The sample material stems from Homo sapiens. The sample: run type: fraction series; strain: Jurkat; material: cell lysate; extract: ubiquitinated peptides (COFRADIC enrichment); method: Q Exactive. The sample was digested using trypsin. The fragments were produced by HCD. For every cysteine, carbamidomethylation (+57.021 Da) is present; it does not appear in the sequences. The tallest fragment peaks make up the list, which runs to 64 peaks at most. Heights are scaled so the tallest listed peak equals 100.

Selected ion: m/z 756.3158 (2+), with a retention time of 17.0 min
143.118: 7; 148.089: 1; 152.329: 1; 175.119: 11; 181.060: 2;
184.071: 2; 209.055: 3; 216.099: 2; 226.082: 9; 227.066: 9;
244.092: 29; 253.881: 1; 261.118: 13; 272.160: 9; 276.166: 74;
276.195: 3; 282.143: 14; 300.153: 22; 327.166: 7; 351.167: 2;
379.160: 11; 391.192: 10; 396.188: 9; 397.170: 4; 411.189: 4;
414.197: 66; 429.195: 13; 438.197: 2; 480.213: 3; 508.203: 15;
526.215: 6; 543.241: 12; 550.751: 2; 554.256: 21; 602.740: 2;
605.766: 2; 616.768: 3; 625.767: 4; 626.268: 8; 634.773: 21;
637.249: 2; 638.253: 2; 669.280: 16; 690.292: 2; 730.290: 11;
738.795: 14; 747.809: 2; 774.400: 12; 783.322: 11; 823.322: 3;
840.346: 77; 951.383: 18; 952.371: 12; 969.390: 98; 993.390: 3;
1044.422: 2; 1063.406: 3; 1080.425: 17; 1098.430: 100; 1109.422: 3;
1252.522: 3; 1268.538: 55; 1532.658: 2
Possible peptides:
  DQK(ac)EEGNDYDTR | 0.99
Error: -0.1 ppm; Matched intensity: 84%; Protein match: YTH domain-containing protein 1 (YTHDC1, Q96MU7); Position in protein: 256-267; Species: Homo sapiens; Observed mass: 1510.617 Da
Fragment annotation: [(143.118, "imm K(ac)"), (175.119, "y1"), (216.099, "a2"), (226.082, "b2-H2O"), (227.066, "b2-NH3"), (244.092, "b2"), (272.160, "internal K(ac)E-CO"), (276.166, "y2"), (282.143, "internal K(ac)E-H2O"), (300.153, "internal K(ac)E"), (391.192, "y3"), (396.188, "b3-H2O"), (397.170, "b3-NH3"), (411.189, "internal K(ac)EE-H2O"), (414.197, "b3"), (429.195, "internal K(ac)EE"), (526.215, "b4-NH3"), (543.241, "b4"), (554.256, "y4"), (625.767, "y10-H2O 2+"), (634.773, "y10 2+"), (669.280, "y5"), (690.292, "y11-NH3 2+"), (783.322, "y6"), (823.322, "y7-NH3"), (840.346, "y7"), (951.383, "y8-H2O"), (952.371, "y8-NH3"), (969.390, "y8"), (1080.425, "y9-H2O"), (1098.430, "y9"), (1268.538, "y10")]